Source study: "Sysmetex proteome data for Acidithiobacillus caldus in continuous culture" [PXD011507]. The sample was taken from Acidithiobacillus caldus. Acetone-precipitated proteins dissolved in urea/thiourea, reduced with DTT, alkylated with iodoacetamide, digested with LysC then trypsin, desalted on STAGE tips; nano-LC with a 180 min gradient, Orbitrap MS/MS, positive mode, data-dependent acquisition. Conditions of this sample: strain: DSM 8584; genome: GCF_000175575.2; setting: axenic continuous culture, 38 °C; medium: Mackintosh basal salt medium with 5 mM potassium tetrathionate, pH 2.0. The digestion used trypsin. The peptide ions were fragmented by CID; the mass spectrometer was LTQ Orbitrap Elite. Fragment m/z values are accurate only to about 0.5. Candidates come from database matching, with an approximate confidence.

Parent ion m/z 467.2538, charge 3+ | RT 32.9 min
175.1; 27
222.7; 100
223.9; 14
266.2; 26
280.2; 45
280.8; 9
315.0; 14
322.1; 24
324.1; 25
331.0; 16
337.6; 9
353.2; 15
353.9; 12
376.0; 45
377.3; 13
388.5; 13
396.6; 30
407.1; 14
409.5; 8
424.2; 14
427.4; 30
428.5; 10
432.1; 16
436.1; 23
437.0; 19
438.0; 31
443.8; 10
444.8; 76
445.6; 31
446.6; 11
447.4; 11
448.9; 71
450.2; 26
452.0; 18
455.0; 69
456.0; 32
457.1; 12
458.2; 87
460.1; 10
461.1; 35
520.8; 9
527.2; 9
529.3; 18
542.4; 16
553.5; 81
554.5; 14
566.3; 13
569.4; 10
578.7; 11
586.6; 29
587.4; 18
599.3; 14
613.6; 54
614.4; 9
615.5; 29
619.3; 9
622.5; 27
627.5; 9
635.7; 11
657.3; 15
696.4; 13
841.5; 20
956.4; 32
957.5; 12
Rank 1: ARDQAALDDLRR (prob. 99%)
Modified residues: none; Chemical formula: C56H98N22O20; Precursor error: +4.8 ppm; Intensity explained: 20%; Protein's organism: Acidithiobacillus caldus
Peak identities:
175.1; 27 [y1]
222.7; 100 [y3^2]
223.9; 14 [unassigned]
266.2; 26 [unassigned]
280.2; 45 [unassigned]
280.8; 9 [unassigned]
315.0; 14 [unassigned]
322.1; 24 [unassigned]
324.1; 25 [unassigned]
331.0; 16 [unassigned]
337.6; 9 [unassigned]
353.2; 15 [unassigned]
353.9; 12 [unassigned]
376.0; 45 [unassigned]
377.3; 13 [unassigned]
388.5; 13 [unassigned]
396.6; 30 [unassigned]
407.1; 14 [unassigned]
409.5; 8 [unassigned]
424.2; 14 [unassigned]
427.4; 30 [y3-NH3]
428.5; 10 [y3-NH3 13C]
432.1; 16 [unassigned]
436.1; 23 [unassigned]
437.0; 19 [unassigned]
438.0; 31 [unassigned]
443.8; 10 [unassigned]
444.8; 76 [unassigned]
445.6; 31 [unassigned]
446.6; 11 [unassigned]
447.4; 11 [unassigned]
448.9; 71 [unassigned]
450.2; 26 [unassigned]
452.0; 18 [unassigned]
455.0; 69 [unassigned]
456.0; 32 [unassigned]
457.1; 12 [unassigned]
458.2; 87 [unassigned]
460.1; 10 [unassigned]
461.1; 35 [unassigned]
520.8; 9 [unassigned]
527.2; 9 [unassigned]
529.3; 18 [y9^2]
542.4; 16 [b5]
553.5; 81 [unassigned]
554.5; 14 [unassigned]
566.3; 13 [unassigned]
569.4; 10 [unassigned]
578.7; 11 [unassigned]
586.6; 29 [unassigned]
587.4; 18 [unassigned]
599.3; 14 [unassigned]
613.6; 54 [b11^2]
614.4; 9 [unassigned]
615.5; 29 [unassigned]
619.3; 9 [unassigned]
622.5; 27 [unassigned]
627.5; 9 [unassigned]
635.7; 11 [unassigned]
657.3; 15 [unassigned]
696.4; 13 [unassigned]
841.5; 20 [b8]
956.4; 32 [b9]
957.5; 12 [b9 13C]